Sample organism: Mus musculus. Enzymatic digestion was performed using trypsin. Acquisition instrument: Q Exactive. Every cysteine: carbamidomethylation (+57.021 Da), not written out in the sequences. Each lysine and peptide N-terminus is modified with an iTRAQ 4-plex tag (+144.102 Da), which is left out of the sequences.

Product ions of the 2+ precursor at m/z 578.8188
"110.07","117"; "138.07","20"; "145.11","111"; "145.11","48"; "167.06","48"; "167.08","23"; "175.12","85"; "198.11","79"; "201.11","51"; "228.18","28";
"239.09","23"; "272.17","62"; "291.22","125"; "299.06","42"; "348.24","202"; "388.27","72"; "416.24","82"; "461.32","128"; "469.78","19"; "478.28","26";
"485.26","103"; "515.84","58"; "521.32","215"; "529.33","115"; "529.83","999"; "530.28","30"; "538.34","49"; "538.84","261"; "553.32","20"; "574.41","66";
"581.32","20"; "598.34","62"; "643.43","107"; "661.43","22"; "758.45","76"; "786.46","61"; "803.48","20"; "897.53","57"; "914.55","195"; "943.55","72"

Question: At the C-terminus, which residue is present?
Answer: Lysine (K).

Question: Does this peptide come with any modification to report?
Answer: Yes, the peptide is modified: phosphorylation on S3.

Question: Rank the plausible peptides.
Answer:
1. RDS[Phospho]IIGK - 0.99

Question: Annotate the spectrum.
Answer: {"y1": 291.22, "y2": 348.24, "y3": 461.32, "y4": 574.41, "b2": 416.24, "y5-H3PO4": 643.43, "y6-H3PO4": 758.45, "b3-H3PO4": 485.26, "b4-H3PO4": 598.34, "prec-H3PO4++": 529.83, "intact tag": 145.11}

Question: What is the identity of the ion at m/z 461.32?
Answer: The annotation at m/z 461.32 is y3, which stands for the last 3 residues (IGK), charge 1+.